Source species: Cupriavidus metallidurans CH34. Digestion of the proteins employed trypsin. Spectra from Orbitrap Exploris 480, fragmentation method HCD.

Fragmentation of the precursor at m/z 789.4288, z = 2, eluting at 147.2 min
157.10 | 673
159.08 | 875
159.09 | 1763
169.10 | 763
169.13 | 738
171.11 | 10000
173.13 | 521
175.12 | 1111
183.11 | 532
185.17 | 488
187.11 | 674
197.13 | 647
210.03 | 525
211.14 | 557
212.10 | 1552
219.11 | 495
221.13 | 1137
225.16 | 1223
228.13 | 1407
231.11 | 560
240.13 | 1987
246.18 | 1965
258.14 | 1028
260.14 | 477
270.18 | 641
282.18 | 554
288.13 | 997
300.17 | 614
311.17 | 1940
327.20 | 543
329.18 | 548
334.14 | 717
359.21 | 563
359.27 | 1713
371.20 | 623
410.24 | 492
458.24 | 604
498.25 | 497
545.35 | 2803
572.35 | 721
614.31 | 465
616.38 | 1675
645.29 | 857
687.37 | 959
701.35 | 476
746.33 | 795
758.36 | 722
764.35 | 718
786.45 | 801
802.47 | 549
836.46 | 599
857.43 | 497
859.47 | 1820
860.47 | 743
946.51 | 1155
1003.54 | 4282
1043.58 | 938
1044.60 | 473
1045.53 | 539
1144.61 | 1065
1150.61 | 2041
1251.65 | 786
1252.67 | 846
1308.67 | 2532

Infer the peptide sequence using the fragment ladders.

For the precursor at m/z 789.4288 in charge state 2+, the neutral mass is 1576.843 Da.

Series: y; read from: C-terminus; start: water plus a proton (19.018):
y2 246.18: +227.16 = a gap consistent with K + V
y3 359.27: +113.09 = L/I
y4 545.35: +186.08 = W
y5 616.38: +71.03 = A
y6 802.47: +186.09 = W
y7 859.47: +57.00 = G
y8 946.51: +87.04 = S
y9 1003.54: +57.03 = G
y10 1150.61: +147.07 = F
y11 1251.65: +101.04 = T
y12 1308.67: +57.02 = G
Difference between MH+ and the last y ion: 269.18 = a gap consistent with L/I + R

In the b series, reading runs from the N-terminus and begins at a proton (1.007):
b2 171.11: +170.10 = a gap consistent with A + V, or G + L/I
b3 270.18: +99.07 = V
b4 327.20: +57.02 = G

That gives (170.10 Da)VGTFGSGWAWL(227.16 Da); these steps do not settle the rest. Mass does not tell L from I, so L stands for either.

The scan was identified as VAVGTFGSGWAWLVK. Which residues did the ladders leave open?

170.10: VA, 170.106 by calculation
227.16: VK, 227.163 by calculation
Total: 1576.840 Da calculated, 1576.843 Da from the precursor.

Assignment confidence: 99%
Ion assignments: 171.11 [b2]; 1003.54 [y9]; 545.35 [y4]; 1308.67 [y12]; 1150.61 [y10]; 240.13 [internal-VGT-H2O]; 246.18 [y2]; 859.47 [y7]; 159.09 [immonium W]; 359.27 [y3]; 616.38 [y5]; 228.13 [internal-AVG]; 946.51 [y8]; 258.14 [internal-VGT]; 159.08 [internal-GT]; 1252.67 [y11 13C]; 1251.65 [y11]; 157.10 [internal-VG]; 270.18 [b3]; 300.17 [internal-WL]; 802.47 [y6]; 329.18 [internal-AVGT]; 327.20 [b4]; 410.24 [b5-H2O]